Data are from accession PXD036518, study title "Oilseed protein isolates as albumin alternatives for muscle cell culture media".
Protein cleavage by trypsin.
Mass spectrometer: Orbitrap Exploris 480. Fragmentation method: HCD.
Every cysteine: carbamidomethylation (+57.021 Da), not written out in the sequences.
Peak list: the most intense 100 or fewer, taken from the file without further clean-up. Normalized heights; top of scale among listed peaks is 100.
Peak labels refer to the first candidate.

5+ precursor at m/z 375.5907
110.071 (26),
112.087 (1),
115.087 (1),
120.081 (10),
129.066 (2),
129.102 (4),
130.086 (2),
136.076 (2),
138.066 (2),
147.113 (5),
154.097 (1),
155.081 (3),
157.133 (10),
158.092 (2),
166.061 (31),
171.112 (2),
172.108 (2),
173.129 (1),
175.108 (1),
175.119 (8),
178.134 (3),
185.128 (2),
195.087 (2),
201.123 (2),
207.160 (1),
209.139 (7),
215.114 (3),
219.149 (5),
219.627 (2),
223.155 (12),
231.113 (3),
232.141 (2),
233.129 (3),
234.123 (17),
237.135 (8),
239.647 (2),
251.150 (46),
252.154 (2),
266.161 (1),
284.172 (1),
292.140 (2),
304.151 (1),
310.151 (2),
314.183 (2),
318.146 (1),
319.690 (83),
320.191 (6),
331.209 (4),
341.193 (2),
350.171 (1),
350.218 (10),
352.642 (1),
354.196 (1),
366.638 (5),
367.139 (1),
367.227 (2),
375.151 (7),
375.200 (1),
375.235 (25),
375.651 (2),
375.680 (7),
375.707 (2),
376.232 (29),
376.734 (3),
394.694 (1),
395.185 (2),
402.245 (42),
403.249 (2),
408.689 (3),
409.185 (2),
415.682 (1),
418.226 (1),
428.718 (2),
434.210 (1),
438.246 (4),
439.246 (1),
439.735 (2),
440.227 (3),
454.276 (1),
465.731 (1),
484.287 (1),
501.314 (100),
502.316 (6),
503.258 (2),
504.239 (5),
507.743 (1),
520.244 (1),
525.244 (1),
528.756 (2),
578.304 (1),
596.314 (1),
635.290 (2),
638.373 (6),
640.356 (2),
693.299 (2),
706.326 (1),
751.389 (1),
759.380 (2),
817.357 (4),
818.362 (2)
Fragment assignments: y1 147.113; y2 284.172; y3 341.193; y4 438.246; y4^2 219.627; y7 759.380; y8^2 428.718; b2 185.128; y1-18 129.102; y1-17 130.086; y2-18 266.161; a2 157.133; imm. H 110.071; imm. R-17 112.087; imm. Y 136.076; y4 13C 439.246
Peptide: ALQAPDREHPYGTPGHK
Match confidence: very likely, 90%
Monoisotopic mass: 1872.9231 Da
Error: -3.2 ppm
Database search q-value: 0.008
Stretches of unproven order: A1-L2, Q3-H9, Y11-T13